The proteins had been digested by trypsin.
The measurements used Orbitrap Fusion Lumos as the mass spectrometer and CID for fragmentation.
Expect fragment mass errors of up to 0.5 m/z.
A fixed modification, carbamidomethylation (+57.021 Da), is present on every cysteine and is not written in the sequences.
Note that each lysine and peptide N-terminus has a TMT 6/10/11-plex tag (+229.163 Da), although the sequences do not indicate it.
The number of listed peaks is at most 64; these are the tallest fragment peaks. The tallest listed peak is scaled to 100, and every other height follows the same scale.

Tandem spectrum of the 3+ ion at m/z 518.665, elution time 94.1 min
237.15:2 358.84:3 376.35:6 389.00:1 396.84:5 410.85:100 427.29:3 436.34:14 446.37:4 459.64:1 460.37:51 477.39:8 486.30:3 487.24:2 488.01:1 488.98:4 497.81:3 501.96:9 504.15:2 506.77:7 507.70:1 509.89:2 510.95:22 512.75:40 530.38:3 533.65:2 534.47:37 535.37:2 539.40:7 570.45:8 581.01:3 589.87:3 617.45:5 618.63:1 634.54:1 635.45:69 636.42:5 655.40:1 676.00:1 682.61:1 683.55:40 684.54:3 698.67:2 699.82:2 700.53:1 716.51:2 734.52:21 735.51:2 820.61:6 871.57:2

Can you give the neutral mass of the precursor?
1552.973 Da, where the mass equals 3 times (m/z − 1.00728).

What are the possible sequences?
* LNIIHVTGTK (0.99)

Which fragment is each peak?
m/z 358.84: y5-H2O(2+)
m/z 376.35: y1
m/z 410.85: b5(2+)
m/z 427.29: y6-H2O(2+)
m/z 436.34: y6(2+)
m/z 460.37: b6(2+)
m/z 477.39: y2
m/z 501.96: b7-H2O(2+)
m/z 510.95: b7(2+)
m/z 512.75: precursor-H2O(3+)
m/z 530.38: b8-H2O(2+)
m/z 534.47: y3
m/z 535.37: y3 iso1
m/z 539.40: b8(2+)
m/z 570.45: b3
m/z 581.01: b9-H2O(2+)
m/z 589.87: b9(2+)
m/z 617.45: y4-H2O
m/z 618.63: y4-H2O iso1
m/z 635.45: y4
m/z 636.42: y4 iso1
m/z 683.55: b4
m/z 684.54: b4 iso1
m/z 716.51: y5-H2O
m/z 734.52: y5
m/z 735.51: y5 iso1
m/z 820.61: b5
m/z 871.57: y6

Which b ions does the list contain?
b3, b4, b5, b6, b7, b8 and b9.

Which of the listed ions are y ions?
y1, y2, y3, y4, y5 and y6.

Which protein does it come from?
Folylpolyglutamate synthase, mitochondrial (FPGS, Q05932), residues 96 to 105.